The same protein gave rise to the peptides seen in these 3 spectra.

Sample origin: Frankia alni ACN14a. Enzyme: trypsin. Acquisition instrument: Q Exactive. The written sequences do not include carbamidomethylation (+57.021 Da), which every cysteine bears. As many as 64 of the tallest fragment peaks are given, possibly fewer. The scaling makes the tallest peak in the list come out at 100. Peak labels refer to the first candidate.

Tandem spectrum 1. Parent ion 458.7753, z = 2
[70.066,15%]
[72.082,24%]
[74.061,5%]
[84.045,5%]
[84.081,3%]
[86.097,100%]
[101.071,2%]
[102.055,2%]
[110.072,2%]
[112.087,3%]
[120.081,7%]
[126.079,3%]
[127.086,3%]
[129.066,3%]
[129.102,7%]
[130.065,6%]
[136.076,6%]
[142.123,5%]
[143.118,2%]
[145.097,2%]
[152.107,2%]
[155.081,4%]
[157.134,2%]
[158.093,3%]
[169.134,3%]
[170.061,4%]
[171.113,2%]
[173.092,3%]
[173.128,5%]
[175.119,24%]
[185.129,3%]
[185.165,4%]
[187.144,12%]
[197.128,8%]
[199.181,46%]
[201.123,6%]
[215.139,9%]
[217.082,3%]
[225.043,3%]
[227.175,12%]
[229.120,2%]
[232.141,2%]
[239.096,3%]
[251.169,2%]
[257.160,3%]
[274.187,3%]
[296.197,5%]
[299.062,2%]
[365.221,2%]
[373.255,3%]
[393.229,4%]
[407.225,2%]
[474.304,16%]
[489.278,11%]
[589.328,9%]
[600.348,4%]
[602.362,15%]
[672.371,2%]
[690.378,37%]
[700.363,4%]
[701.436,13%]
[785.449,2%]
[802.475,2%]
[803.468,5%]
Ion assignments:
| m/z | ion |
|---|---|
| 175.119 | y1 +R |
| 274.187 | y2 +V |
| 373.255 | y3 +V |
| 474.304 | y4 +T |
| 589.328 | y5 +D |
| 690.378 | y6 +T |
| 803.468 | y7 +L |
| 227.175 | b2 +LL |
| 158.093 | y1-NH3 |
| 257.160 | y2-NH3 |
| 672.371 | y6-H2O |
| 785.449 | y7-H2O |
| 393.229 | y7-H2O++ |
| 199.181 | a2 |
| 173.128 | int. TV-CO |
| 187.144 | int. LT-CO |
| 197.128 | int. LT-H2O |
| 201.123 | int. TV |
| 215.139 | int. LT |
| 217.082 | int. TD |
| 72.082 | V immonium |
| 74.061 | T immonium |
| 86.097 | L/I immonium |
| 112.087 | R-NH3 immonium |
Ranking: {"LLTDTVVR": "99%"}

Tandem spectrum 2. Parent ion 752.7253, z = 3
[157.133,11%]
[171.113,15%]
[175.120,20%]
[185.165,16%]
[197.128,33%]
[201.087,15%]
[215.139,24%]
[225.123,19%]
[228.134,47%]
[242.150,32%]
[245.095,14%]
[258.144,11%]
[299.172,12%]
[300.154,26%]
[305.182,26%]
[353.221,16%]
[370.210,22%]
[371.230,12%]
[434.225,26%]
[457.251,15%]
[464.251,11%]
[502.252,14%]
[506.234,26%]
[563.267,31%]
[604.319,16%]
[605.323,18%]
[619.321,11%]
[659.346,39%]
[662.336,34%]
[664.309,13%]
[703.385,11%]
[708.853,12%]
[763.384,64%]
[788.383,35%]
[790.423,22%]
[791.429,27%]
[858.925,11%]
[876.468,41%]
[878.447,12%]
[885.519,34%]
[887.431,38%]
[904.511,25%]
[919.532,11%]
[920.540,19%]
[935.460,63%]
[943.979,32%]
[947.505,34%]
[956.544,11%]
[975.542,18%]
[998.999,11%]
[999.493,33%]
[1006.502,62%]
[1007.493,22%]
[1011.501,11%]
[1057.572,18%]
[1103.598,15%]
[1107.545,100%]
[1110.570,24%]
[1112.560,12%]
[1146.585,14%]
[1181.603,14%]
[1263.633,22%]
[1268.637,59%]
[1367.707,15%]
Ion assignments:
| m/z | ion |
|---|---|
| 305.182 | y3 +GTK |
| 434.225 | y4 +E |
| 563.267 | y5 +E |
| 662.336 | y6 +V |
| 763.384 | y7 +T |
| 876.468 | y8 +L |
| 947.505 | y9 +A |
| 1110.570 | y10 +Y |
| 1181.603 | y11 +A |
| 1268.637 | y12 +S |
| 1367.707 | y13 +V |
| 858.925 | y16++ +PDH |
| 887.431 | y17++ +G |
| 943.979 | y18++ +L |
| 242.150 | b3 +AAV |
| 370.210 | b4 +Q |
| 1146.585 | b12 |
| 935.460 | y18-NH3++ |
| 998.999 | y19-H2O++ |
| 999.493 | y19-NH3++ |
| 171.113 | int. AV |
| 197.128 | int. LT-H2O |
| 215.139 | int. LT |
| 228.134 | int. VQ |
| 258.144 | int. VSA |
| 299.172 | int. AVQ |
Ranking: {"AAVQLGPDHVSAYALTVEEGTK": "99%"}
Further peaks fit a co-eluting peptide: ELGVTAFEGAEVQR, 2+, precursor 753.38. Ions: y1 175.120, b3 300.154, y6 659.346, y9 1006.502, y10 1107.545, y12 1263.633

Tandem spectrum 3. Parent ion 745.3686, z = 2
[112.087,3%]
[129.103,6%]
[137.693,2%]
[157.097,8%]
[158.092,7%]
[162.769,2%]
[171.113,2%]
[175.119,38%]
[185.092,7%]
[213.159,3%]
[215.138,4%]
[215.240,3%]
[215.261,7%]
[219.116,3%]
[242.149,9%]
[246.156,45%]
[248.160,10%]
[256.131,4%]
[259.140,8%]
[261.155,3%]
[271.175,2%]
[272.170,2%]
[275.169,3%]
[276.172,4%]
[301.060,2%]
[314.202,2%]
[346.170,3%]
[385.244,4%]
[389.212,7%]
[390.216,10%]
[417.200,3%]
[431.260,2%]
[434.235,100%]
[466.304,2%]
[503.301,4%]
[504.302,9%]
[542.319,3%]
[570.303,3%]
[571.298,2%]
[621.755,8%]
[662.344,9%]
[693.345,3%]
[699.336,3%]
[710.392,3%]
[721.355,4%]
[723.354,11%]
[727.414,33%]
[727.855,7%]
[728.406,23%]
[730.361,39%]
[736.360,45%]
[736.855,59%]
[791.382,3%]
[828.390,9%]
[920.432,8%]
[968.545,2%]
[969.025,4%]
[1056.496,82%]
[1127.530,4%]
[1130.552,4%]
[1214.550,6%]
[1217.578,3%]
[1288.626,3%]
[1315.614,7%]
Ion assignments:
| m/z | ion |
|---|---|
| 175.119 | y1 +R |
| 276.172 | y2 +T |
| 434.235 | y4 +AS |
| 662.344 | y6 +LD |
| 791.382 | y7 +E |
| 920.432 | y8 +E |
| 185.092 | b2 +SP |
| 256.131 | b3 +A |
| 570.303 | b6 +SAR |
| 699.336 | b7 +E |
| 828.390 | b8 +E |
| 1056.496 | b10 +LD |
| 1127.530 | b11 +A |
| 1214.550 | b12 +S |
| 1315.614 | b13 +T |
| 158.092 | y1-NH3 |
| 259.140 | y2-NH3 |
| 346.170 | y3-NH3 |
| 1130.552 | y10-NH3 |
| 1217.578 | y11-NH3 |
| 1288.626 | y12-NH3 |
| 693.345 | y13-NH3++ |
| 157.097 | a2 |
| 736.360 | p-H2O++ |
| 736.855 | p-NH3++ |
| 112.087 | R-NH3 immonium |
Ranking: {"SPASAREELDASTR": "99%"}

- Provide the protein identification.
  Heme chaperone HemW (FRAAL2005, Q0RP79).

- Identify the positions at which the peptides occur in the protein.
  AAVQLGPDHVSAYALTVEEGTK (214-235), SPASAREELDASTR (331-344), LLTDTVVR (399-406).

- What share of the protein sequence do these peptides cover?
  Coverage by residue: 44 of 411 (11%).